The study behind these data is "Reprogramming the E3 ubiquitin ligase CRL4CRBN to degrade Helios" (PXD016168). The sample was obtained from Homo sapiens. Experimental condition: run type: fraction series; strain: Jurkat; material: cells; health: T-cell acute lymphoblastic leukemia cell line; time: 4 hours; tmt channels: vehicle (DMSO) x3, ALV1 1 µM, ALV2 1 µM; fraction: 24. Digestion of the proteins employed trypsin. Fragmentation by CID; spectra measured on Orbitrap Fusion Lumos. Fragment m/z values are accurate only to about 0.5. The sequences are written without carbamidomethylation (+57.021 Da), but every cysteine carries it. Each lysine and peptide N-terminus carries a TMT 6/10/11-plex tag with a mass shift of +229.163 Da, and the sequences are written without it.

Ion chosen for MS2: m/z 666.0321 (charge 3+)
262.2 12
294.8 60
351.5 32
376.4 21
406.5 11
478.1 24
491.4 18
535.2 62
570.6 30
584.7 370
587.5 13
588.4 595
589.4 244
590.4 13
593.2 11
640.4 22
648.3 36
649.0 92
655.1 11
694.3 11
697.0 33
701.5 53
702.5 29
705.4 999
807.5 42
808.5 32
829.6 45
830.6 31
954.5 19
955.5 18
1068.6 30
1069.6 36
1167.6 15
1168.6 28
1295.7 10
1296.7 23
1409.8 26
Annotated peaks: 705.4 -> b10^2, 588.4 -> y3, 584.7 -> b8^2, 589.4 -> y3 13C, 294.8 -> y3^2, 701.5 -> y4, 829.6 -> y5, 807.5 -> b5, 648.3 -> b9^2, 351.5 -> y4^2, 830.6 -> y5 13C, 1068.6 -> b7, 702.5 -> y4 13C, 478.1 -> b6^2, 376.4 -> y1, 954.5 -> b6, 491.4 -> y2, 1167.6 -> b8, 694.3 -> b4, 1295.7 -> b9
Best hit: DYGEIFNVQLPDK, probability 0.99
Modifications: only the fixed ones; Backbone bonds with an ion: 9 of 12; Protein: ATPase family AAA domain-containing protein 2 (ATAD2, Q6PL18); Species: Homo sapiens; Residues whose order the peaks leave open: D1-E4